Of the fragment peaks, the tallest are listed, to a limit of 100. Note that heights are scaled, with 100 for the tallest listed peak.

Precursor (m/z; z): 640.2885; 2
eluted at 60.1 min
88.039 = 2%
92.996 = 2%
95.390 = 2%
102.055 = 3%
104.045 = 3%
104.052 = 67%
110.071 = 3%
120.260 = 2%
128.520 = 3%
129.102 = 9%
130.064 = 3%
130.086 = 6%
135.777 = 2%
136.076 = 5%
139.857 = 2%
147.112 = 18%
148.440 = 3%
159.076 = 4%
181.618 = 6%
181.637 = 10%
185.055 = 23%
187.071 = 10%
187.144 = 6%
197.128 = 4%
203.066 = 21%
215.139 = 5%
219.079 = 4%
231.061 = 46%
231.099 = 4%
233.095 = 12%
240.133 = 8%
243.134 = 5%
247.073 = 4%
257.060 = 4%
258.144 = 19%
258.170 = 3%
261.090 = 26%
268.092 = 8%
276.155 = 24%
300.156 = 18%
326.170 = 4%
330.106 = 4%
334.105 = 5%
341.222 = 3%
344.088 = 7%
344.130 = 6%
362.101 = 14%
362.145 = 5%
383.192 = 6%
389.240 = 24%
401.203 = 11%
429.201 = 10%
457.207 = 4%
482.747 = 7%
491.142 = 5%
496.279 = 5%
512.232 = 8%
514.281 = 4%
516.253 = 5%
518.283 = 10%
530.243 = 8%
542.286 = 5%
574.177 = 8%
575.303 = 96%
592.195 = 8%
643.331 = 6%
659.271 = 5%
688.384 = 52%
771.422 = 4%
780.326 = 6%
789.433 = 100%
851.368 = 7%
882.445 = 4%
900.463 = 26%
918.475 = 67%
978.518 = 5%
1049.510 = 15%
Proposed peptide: DDMETIGEIEK, probability 99%
Chemical formula: C52H86N12O23S
Share of listed intensity explained: 80%
Neutral mass: 1278.562 Da
Order not shown by the fragments: none
Peak labels:
* 88.039 = a1
* 102.055 = immonium E
* 104.052 = immonium M
* 129.102 = y1-18
* 130.086 = y1-17
* 147.112 = y1
* 159.076 = internal GE-28
* 187.071 = internal GE
* 187.144 = internal TI-28
* 197.128 = internal TI-18
* 203.066 = a2
* 215.139 = internal TI
* 219.079 = internal DM-28
* 231.061 = b2
* 231.099 = internal ET
* 233.095 = internal ME-28
* 243.134 = internal EI
* 247.073 = internal DM
* 258.144 = y2-18
* 261.090 = internal ME
* 276.155 = y2
* 300.156 = internal IGE
* 334.105 = a3
* 344.088 = b3-18
* 362.101 = b3
* 389.240 = y3
* 401.203 = internal ETIG
* 429.201 = internal GEIE
* 491.142 = b4
* 516.253 = y9-18^2
* 518.283 = y4
* 574.177 = b5-18
* 575.303 = y5
* 592.195 = b5
* 688.384 = y6
* 771.422 = y7-18
* 789.433 = y7
* 900.463 = y8-18
* 918.475 = y8
* 1049.510 = y9

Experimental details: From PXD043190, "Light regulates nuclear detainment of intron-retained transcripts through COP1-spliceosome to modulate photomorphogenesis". The sample was sourced from Arabidopsis thaliana. The sample: genotype: DCS2 overexpression (YFP tag); treatment: immunoprecipitation bait DCS2 (YFP tag). Enzyme used for proteolysis: trypsin. Acquisition: HCD on Orbitrap Fusion.